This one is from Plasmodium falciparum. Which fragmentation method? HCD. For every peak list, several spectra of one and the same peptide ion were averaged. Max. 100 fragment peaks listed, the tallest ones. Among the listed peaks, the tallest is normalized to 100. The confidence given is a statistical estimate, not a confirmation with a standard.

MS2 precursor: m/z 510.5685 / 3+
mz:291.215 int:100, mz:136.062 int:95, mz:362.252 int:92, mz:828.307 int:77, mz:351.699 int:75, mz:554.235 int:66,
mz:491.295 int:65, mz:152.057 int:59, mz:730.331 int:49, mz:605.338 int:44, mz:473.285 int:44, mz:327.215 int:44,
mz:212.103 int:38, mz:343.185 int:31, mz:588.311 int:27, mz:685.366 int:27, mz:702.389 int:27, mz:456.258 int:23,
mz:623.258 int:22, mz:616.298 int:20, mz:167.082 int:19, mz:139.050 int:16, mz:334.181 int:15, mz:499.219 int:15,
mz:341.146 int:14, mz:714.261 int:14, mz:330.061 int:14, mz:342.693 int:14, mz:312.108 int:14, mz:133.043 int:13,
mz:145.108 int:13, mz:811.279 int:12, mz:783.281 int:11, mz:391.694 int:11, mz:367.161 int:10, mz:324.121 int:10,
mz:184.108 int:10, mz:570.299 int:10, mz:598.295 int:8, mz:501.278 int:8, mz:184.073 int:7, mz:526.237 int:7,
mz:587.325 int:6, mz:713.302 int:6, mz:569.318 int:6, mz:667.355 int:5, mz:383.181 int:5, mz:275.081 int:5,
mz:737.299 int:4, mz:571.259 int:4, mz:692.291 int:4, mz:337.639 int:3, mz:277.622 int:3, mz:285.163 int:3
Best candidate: (itraq4)-S(ph)LEC(cam)NPNEAK(itraq4)
Reliability: very strong, 99%
Molecular formula: C54[13C]6H101N16[15N]2O24PS
Theoretical neutral mass: 1528.6836 Da
Matched intensity: 71%
From protein: Trophozoite exported protein 1 (TEX1, Q6LFN2)
Position in protein: 326-335
Protein's organism: Plasmodium falciparum
Order not fixed by the main ion series: L2-E3
Assignments:
291.22,y1
362.25,y2
491.30,y3
605.34,y4
702.39,y5
351.70,y5(2+)
312.11,b1
554.24,b3
714.26,b4
828.31,b5
473.29,y3-18
587.33,y4-18
588.31,y4-17
685.37,y5-17
342.69,y5-18(2+)
343.19,y5-17(2+)
327.22,b2-98
456.26,b3-98
730.33,b5-98
811.28,b5-17
526.24,a3
184.11,internal NP-28
212.10,internal NP
275.08,internal C(cam)N
341.15,internal PNE
133.04,imm C(cam)
145.11,whole tag